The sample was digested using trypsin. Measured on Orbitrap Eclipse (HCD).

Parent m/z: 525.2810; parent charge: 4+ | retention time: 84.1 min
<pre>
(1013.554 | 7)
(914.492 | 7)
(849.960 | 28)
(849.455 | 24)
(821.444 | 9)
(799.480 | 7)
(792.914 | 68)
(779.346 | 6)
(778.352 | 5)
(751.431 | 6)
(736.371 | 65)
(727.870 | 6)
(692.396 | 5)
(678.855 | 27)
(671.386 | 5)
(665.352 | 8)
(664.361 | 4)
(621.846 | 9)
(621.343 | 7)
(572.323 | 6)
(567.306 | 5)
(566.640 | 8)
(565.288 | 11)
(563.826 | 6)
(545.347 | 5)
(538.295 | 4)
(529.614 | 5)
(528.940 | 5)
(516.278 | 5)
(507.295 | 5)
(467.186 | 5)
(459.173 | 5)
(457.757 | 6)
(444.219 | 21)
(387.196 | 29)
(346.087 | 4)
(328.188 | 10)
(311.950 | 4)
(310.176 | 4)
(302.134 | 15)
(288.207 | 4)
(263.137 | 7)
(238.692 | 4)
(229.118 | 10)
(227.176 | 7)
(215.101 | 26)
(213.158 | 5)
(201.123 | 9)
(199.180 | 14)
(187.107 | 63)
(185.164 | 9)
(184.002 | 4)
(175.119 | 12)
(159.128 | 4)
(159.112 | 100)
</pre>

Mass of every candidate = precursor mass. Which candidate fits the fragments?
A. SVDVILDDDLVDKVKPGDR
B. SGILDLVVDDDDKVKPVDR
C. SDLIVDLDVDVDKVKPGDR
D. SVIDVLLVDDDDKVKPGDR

Which one? A, SVDVILDDDLVDKVKPGDR.

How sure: 98%
Fragment matches: 175.119 -> y1, 444.219 -> y4, 572.323 -> y5, 671.386 -> y6, 799.480 -> y7, 914.492 -> y8, 457.757 -> y8^2, 1013.554 -> y9, 507.295 -> y9^2, 563.826 -> y10^2, 621.343 -> y11^2, 678.855 -> y12^2, 736.371 -> y13^2, 792.914 -> y14^2, 528.940 -> y14^3, 849.455 -> y15^2, 566.640 -> y15^3, 187.107 -> b2, 302.134 -> b3, 727.870 -> y13-17^2, 159.112 -> a2, 185.164 -> internal-VI-28, 199.180 -> internal-IL-28, 201.123 -> internal-LD-28, 213.158 -> internal-VI, 215.101 -> internal-VD, 227.176 -> internal-IL, 229.118 -> internal-LD, 328.188 -> internal-DVI, 346.087 -> internal-DDD, 459.173 -> internal-LDDD, 621.846 -> y11^2 isotope, 849.960 -> y15^2 isotope